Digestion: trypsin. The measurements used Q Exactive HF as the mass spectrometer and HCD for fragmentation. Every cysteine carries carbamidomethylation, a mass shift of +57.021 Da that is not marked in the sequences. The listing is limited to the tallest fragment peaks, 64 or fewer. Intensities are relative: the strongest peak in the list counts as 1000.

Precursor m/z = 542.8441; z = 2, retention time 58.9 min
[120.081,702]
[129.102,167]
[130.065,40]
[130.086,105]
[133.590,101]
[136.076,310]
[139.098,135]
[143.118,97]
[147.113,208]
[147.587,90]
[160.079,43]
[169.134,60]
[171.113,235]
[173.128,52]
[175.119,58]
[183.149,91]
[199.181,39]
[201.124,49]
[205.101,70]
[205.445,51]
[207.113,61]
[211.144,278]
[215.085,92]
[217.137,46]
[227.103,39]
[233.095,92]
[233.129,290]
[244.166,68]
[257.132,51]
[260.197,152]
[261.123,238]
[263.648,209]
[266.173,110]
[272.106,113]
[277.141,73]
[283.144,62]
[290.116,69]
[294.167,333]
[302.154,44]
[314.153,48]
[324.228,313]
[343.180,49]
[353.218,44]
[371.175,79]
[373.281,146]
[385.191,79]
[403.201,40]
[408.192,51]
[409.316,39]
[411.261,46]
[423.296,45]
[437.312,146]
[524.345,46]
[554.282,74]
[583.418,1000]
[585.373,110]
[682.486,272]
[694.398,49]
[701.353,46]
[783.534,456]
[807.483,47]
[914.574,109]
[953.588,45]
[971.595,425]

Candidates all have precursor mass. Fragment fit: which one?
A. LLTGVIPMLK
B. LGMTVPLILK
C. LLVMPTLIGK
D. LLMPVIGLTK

Option B, LGMTVPLILK.

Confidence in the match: 99%
Fragment assignments: 129.102 is y1-H2O, 130.086 is y1-NH3, 143.118 is a2, 147.113 is y1, 171.113 is b2, 260.197 is y2, 272.106 is int(GMT-H2O), 290.116 is int(GMT), 302.154 is b3, 324.228 is int(PLI), 373.281 is y3, 385.191 is b4-H2O, 403.201 is b4, 411.261 is int(TVPL), 423.296 is int(VPLI), 437.312 is int(PLIL), 583.418 is y5, 682.486 is y6, 694.398 is b7-H2O, 783.534 is y7, 807.483 is b8-H2O, 914.574 is y8, 953.588 is y9-H2O, 971.595 is y9